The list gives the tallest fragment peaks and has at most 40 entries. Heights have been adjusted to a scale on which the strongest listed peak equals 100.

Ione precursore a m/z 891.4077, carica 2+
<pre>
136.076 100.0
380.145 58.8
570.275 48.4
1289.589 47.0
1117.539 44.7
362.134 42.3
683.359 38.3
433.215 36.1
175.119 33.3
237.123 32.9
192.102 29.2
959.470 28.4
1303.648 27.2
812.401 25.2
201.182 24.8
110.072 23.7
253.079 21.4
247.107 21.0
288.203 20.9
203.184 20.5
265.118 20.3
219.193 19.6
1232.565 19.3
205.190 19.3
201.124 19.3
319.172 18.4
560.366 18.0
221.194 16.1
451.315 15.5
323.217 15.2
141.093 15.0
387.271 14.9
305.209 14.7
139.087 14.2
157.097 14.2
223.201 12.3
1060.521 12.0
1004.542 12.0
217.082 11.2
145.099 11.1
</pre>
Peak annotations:
m/z 175.119: y1
m/z 319.172: y3
m/z 433.215: y4
m/z 570.275: y5
m/z 683.359: y6
m/z 812.401: y7
m/z 959.470: y8
m/z 1060.521: y9
m/z 1117.539: y10
m/z 1232.565: y11
m/z 1289.589: y12
m/z 265.118: b2
m/z 380.145: b3
m/z 247.107: b2-H2O
m/z 362.134: b3-H2O
m/z 237.123: a2
m/z 217.082: internal TD
m/z 110.072: immonium H
m/z 136.076: immonium Y
ID: YTDLGDGTFELHNSGR - 99%
Mods: none
Elemental formula: C76H112N22O28
Theoretical neutral mass: 1780.8016 Da
Error: -0.4 ppm
Share of listed intensity explained: 64%
Source protein: Lipocalin/cytosolic fatty-acid binding domain-containing protein (C7M84_008704, A0A3R7QN91)
Position in protein: 70-85
Taxon: Penaeus vannamei
Order not shown by the fragments: Y1-T2, S14-G15

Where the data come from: Sampled organism(s): Penaeus vannamei. Conditions of this sample: material: hepatopancreas; treatment: white spot syndrome virus infection; time: 12 h post infection. Protein cleavage by trypsin. Recorded on Q Exactive HF.